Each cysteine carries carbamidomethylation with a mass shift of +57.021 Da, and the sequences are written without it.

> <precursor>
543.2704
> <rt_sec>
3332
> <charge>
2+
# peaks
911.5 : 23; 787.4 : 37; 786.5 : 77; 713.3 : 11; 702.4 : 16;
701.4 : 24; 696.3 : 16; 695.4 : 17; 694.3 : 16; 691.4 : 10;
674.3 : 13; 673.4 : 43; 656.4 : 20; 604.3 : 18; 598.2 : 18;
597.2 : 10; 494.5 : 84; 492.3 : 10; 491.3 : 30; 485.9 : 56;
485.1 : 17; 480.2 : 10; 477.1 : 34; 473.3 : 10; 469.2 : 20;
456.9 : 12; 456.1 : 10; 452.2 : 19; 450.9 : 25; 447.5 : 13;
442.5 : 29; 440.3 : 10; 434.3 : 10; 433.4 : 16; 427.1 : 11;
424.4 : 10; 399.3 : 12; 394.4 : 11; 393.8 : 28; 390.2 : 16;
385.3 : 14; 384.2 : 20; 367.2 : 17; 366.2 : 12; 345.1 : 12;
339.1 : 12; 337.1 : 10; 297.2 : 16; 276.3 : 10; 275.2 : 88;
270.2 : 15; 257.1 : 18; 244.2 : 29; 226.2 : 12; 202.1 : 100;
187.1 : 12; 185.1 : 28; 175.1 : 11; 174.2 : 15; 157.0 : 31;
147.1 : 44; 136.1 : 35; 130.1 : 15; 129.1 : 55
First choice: SNLS[Phospho]LTDKK (prob. 99%)
Modifications: phosphorylation on S4
Elemental formula: C42H77N12O19P
Calculated monoisotopic mass: 1084.5166 Da
Error: +8.9 ppm
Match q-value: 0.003
From protein: Maintenance of telomere capping protein 1 (MTC1, P47018)
Location: 72-80
Neutral mass: 1084.526 Da
Peak identities: y1 at 147.1, y2 at 275.2, y3 at 390.2, y4 at 491.3, y5 at 604.3, b2 at 202.1, y1-H2O at 129.1, y2-H2O at 257.1, y4-H2O at 473.3, y6-H3PO4 at 673.4, y7-H3PO4 at 786.5, b2-NH3 at 185.1, b3-H2O at 297.2, b4-H3PO4 at 384.2, b6-H3PO4 at 598.2, b7-H3PO4 at 713.3, a2 at 174.2, precursor-H3PO4++ at 494.5, y4 M+1 at 492.3, y6-H3PO4 M+1 at 674.3, y7-H3PO4 M+1 at 787.4

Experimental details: Organism: Saccharomyces cerevisiae. Proteins were cut into peptides with trypsin. Instrument used: Orbitrap Fusion Lumos. Fragment tolerance: 0.5 m/z.